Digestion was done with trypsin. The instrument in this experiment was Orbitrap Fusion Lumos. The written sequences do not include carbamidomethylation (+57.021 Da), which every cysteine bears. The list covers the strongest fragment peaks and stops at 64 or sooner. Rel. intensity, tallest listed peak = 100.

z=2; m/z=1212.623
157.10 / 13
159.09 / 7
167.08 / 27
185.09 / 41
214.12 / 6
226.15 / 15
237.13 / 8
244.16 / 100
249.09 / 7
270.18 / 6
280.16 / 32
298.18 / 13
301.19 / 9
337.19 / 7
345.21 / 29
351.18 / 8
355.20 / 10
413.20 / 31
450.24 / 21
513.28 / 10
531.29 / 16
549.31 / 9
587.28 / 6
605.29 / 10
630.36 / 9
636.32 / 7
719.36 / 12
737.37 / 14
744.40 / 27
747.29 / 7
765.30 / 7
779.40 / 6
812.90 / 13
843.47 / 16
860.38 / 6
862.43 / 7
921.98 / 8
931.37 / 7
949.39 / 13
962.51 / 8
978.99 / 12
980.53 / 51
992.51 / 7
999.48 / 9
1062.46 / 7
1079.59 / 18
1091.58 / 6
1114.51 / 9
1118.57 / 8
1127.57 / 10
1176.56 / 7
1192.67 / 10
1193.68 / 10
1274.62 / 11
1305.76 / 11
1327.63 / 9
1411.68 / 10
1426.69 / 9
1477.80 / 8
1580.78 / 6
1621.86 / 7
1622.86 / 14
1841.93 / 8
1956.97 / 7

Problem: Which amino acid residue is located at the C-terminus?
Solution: Lysine, i.e. K.

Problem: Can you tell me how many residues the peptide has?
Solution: Its length is 23 residues.

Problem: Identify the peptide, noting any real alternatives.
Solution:
- GIPSLN(deam)GYGSGDLLVHVNVWTPK - 0.90

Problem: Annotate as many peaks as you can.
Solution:
| m/z | ion |
|---|---|
| 244.16 | y2 |
| 980.53 | y8 |
| 185.09 | int(PS) |
| 280.16 | int(IPS-H2O) |
| 413.20 | int(PSLN(deam)) |
| 345.21 | y3 |
| 167.08 | int(PS-H2O) |
| 744.40 | y6 |
| 450.24 | int(VHVN) |
| 1079.59 | y9 |
| 843.47 | y7 |
| 531.29 | y4 |
| 226.15 | y2-H2O |
| 157.10 | int(PS-CO) |
| 298.18 | int(IPS) |
| 978.99 | y18++ |
| 1305.76 | y11 |
| 355.20 | b4 |
| 513.28 | y4-H2O |
| 1192.67 | y10 |
| 1127.57 | y21++ |
| 630.36 | y5 |
| 962.51 | y8-H2O |
| 1477.80 | y13 |
| 351.18 | int(HVN) |
| 1118.57 | y21-H2O++ |
| 237.13 | int(VH) |
| 337.19 | b4-H2O |
| 1956.97 | y18 |
| 1621.86 | y15 |
| 159.09 | imm W |
| 214.12 | int(VN) |